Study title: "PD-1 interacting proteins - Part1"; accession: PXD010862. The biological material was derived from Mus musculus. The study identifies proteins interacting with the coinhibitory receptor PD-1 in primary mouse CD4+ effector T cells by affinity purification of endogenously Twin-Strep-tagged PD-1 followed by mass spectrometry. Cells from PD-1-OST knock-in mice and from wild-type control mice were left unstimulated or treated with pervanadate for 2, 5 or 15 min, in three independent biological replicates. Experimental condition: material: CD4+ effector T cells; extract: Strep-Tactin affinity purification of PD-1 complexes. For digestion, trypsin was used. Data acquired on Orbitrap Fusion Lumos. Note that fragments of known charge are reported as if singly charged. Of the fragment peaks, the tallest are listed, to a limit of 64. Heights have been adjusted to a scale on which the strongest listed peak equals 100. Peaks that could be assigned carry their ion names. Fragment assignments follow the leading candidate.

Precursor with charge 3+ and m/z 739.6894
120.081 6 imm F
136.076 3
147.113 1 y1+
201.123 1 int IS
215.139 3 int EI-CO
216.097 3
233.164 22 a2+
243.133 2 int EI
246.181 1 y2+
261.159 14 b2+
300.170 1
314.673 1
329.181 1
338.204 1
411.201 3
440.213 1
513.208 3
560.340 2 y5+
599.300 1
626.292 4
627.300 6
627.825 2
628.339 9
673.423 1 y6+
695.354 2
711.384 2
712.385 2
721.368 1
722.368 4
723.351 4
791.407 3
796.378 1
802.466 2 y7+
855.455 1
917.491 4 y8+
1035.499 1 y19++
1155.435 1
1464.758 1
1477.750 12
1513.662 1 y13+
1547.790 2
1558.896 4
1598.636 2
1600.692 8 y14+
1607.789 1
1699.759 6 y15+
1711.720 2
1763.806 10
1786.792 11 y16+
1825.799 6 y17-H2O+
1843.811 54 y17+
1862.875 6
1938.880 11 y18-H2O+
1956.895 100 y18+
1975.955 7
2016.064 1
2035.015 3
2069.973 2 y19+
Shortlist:
1. FIIGSVSEDNSEDEISNLVK with a sodium ion in place of a proton (+21.982 Da); the site is not settled 90%
From protein: Acetyl-CoA carboxylase 1 (Acaca, Q5SWU9) | Organism: Mus musculus | Measured neutral mass: 2216.046 Da